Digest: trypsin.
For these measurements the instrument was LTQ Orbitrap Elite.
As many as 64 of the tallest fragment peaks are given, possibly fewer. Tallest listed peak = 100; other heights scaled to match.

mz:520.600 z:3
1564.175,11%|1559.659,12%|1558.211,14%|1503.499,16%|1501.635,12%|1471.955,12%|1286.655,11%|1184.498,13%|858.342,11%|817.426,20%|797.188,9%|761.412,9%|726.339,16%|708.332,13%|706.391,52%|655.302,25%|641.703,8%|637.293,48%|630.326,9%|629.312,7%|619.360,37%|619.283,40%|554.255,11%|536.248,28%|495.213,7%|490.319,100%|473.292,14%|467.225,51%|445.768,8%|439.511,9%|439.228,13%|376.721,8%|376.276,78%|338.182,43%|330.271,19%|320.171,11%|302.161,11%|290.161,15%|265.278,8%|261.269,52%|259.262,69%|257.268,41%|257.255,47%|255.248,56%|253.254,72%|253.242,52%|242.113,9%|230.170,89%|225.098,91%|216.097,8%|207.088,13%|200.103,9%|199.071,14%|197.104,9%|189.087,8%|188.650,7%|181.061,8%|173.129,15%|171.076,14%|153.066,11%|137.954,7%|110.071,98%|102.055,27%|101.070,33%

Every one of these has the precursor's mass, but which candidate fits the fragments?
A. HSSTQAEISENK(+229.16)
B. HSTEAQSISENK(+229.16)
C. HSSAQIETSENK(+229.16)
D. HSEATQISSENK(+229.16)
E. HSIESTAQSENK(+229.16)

E (HSIESTAQSENK(+229.16)). Matched b and y ion counts: 6 for A, 6 for B, 6 for C, 6 for D and 10 for E.

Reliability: 99%
Labelled peaks: immonium Q = 101.07, immonium E = 102.06, immonium H = 110.07, internal ST-H2O = 171.08, internal ST = 189.09, a2 = 197.10, internal AQ = 200.10, b2-H2O = 207.09, internal QS = 216.10, b2 = 225.10, tag ion = 230.17, b3-H2O = 320.17, b3 = 338.18, y1 = 376.28, a4 = 439.23, b4 = 467.23, y2-NH3 = 473.29, y2 = 490.32, b5-H2O = 536.25, b5 = 554.26, y3 = 619.36, b6-H2O = 637.29, b6 = 655.30, y4 = 706.39, b7-H2O = 708.33, b7 = 726.34, y5-NH3 = 817.43